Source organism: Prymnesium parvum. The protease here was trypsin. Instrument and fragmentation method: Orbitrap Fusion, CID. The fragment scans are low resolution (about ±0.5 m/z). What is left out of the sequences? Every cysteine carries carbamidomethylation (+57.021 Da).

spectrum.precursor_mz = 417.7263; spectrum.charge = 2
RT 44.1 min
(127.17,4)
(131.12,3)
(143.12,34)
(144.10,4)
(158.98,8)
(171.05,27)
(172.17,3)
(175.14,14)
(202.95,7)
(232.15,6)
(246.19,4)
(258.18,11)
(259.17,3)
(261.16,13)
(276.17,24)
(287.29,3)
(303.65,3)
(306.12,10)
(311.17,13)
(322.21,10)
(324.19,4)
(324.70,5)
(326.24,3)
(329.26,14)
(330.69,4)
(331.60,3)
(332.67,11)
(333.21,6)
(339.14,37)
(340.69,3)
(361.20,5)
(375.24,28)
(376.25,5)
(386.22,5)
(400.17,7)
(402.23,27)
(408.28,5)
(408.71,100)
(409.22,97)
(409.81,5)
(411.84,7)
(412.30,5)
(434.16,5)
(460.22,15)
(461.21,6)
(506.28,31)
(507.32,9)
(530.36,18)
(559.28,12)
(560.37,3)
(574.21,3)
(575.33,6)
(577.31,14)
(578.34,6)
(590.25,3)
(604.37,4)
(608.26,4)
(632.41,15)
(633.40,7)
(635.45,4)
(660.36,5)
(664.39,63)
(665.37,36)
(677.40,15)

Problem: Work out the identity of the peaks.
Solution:
175.14 → y(1)+ +R
276.17 → y(2)+ +T
375.24 → y(3)+ +V
506.28 → y(4)+ +M
577.31 → y(5)+ +A
664.39 → y(6)+ +S
332.67 → y(6)++
171.05 → b(2)+ +GL
258.18 → b(3)+ +S
329.26 → b(4)+ +A
460.22 → b(5)+ +M
559.28 → b(6)+ +V
660.36 → b(7)+ +T
311.17 → b(4)-H2O+
143.12 → a(2)+
408.71 → precursor-H2O++
376.25 → y(3)+ isotope
461.21 → b(5)+ isotope
507.32 → y(4)+ isotope
578.34 → y(5)+ isotope
665.37 → y(6)+ isotope

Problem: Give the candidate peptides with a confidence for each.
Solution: GLSAMVTR [0.99]

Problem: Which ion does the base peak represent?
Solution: Peak m/z 408.71 -> precursor-H2O++: the whole peptide after loss of water.